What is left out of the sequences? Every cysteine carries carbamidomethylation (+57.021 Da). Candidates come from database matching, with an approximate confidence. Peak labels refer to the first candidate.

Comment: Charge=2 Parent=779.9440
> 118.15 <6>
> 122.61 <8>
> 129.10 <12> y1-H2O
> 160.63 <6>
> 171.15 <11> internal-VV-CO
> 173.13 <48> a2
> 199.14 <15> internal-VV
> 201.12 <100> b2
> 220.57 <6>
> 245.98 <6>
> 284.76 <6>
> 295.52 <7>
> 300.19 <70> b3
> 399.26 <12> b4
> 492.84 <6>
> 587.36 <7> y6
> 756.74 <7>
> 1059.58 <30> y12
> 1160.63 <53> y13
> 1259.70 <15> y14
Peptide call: TVVVTGSGTGIGQAIAK, high, 90%
Theoretical neutral mass: 1557.8726 Da
Precursor mass error: +0.5 ppm
Bond coverage: 5 of 16
Residues the ladder does not order: T1-V2, G6-I11, G12-K17

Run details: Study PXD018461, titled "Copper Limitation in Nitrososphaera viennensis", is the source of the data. The sample derives from Nitrososphaera viennensis EN76. Experimental condition: strain: EN76; material: cells; treatment: copper limitation (TETA chelator); time: 13 days; extract: TRIzol protein extract. enzyme=trypsin. Instrument used: Q Exactive Plus. These are deconvoluted peaks, so an ion of higher charge, the precursor included, can appear at its 1+ m/z.